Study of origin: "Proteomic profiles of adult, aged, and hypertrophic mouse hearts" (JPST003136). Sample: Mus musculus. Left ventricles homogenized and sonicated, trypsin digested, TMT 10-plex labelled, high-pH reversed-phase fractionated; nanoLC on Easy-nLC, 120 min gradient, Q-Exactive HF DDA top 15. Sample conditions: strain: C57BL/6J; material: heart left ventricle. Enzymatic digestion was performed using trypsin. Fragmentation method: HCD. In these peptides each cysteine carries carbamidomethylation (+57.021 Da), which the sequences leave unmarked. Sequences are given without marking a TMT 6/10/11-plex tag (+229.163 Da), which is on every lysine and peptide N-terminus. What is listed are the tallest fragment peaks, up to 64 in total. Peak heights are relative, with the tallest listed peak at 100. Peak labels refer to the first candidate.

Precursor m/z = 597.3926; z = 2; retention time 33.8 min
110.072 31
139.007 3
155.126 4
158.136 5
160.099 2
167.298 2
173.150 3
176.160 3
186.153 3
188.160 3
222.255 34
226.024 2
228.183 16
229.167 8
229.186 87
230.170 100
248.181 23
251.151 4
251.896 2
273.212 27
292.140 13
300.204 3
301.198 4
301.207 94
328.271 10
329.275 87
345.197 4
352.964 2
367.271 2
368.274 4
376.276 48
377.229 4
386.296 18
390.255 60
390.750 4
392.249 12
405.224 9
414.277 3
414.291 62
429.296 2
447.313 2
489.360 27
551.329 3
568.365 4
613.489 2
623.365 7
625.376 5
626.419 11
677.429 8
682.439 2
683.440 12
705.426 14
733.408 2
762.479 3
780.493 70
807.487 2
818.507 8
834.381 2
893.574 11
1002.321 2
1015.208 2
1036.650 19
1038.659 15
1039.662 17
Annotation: 110.072: immonium H, 230.170: cleaved tag, 251.151: int. HL, 273.212: a1, 292.140: int. PGH, 301.207: b1, 376.276: y1, 386.296: a2, 390.750: y5(2+), 405.224: int. LPGH, 414.291: b2, 489.360: y2, 568.365: b4, 626.419: y3, 677.429: a5, 683.440: y4, 705.426: b5, 780.493: y5, 818.507: b6, 893.574: y6
Putative peptide: ALPGHLK
Est. probability: 0.99
Modified residues: only the fixed ones
Elemental formula: C50[13C]8H98N12[15N]2O12
Error: +0.7 ppm
Bonds covered: 6 of 6
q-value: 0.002